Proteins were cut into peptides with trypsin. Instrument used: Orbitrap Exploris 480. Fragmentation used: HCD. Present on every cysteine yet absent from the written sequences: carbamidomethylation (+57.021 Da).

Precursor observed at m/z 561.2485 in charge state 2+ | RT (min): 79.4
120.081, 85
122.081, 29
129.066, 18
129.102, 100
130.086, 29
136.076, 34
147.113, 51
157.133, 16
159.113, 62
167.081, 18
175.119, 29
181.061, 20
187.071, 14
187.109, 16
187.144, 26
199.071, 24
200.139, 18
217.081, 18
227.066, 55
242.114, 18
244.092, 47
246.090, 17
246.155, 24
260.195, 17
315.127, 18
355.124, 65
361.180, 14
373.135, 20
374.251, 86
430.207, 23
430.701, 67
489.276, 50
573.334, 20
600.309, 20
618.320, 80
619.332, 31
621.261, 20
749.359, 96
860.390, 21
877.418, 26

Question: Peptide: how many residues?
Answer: Length: 9 residues.

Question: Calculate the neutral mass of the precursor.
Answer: Applying (m/z − 1.00728) × 2 yields 1120.482 Da.

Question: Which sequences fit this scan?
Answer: EDQMEDARK
How sure: confident

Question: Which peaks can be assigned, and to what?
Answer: {"y1": 147.11, "y3": 374.25, "y4": 489.28, "y5": 618.32, "y6": 749.36, "y7": 877.42, "b3": 373.14, "y1-H2O": 129.10, "y1-NH3": 130.09, "y5-H2O": 600.31, "y7-NH3": 860.39, "y7-H2O^2": 430.21, "y7-NH3^2": 430.70, "b2-H2O": 227.07, "b3-H2O": 355.12, "a2": 217.08, "DA internal": 187.07, "DQ internal": 244.09}

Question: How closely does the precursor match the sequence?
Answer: Calc. m/z 561.2482, error +0.5 ppm.

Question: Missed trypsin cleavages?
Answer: 1 missed, following R8.

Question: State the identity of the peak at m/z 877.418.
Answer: m/z 877.418 = y7; the last 7 residues (QMEDARK), charge 1+.

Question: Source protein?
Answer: Isocitrate dehydrogenase [NADP] (icdA, Q1LGX5), residues 239 to 247.